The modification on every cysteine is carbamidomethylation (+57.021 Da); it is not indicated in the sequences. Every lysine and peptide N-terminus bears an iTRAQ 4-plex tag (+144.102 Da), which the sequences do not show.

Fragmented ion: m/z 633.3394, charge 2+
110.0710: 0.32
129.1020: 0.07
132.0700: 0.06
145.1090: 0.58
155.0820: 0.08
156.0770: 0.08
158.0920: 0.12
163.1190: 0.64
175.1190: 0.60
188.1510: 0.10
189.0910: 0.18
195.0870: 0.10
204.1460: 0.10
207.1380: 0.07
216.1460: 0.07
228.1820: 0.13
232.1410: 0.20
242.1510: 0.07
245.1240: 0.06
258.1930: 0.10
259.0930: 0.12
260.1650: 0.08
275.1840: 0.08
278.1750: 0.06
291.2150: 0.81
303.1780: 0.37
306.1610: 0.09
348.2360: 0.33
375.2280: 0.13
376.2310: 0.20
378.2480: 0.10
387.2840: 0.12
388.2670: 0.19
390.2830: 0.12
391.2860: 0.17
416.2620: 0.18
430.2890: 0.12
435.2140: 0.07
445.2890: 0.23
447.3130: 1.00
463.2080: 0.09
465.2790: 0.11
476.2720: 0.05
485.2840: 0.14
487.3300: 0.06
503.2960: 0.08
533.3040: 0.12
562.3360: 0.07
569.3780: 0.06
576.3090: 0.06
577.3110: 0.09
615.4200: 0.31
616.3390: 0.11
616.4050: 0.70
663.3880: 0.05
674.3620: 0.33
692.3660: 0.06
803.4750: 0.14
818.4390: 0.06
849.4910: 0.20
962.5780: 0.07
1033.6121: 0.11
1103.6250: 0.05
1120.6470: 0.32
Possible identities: {"ASCPLQSSK": "almost certain, 99%"}
Chemical formula: C47[13C]6H92N14[15N]2O17S
Calculated mass: 1264.6689 Da
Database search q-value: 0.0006
From protein: Cystatin-like 1 (Cstl1, Q80Y72)
Location: 102-110
Protein's organism: Mus musculus
Fragment ions: y(1) at 291.2150, whole tag at 145.1090, b(2) at 303.1780, y(6) at 803.4750, y(3) at 465.2790, y(2) at 378.2480, a(1) at 188.1510, b(3) at 463.2080, a(2) at 275.1840, a(3) at 435.2140, b(1) at 216.1460, y(4)-NH3 at 576.3090

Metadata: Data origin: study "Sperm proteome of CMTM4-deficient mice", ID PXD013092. Taxonomy: Mus musculus. Sample conditions: material: sperm; itraq mix: Cmtm4 knockout and wild type. Protein cleavage by trypsin. Acquired on Q Exactive.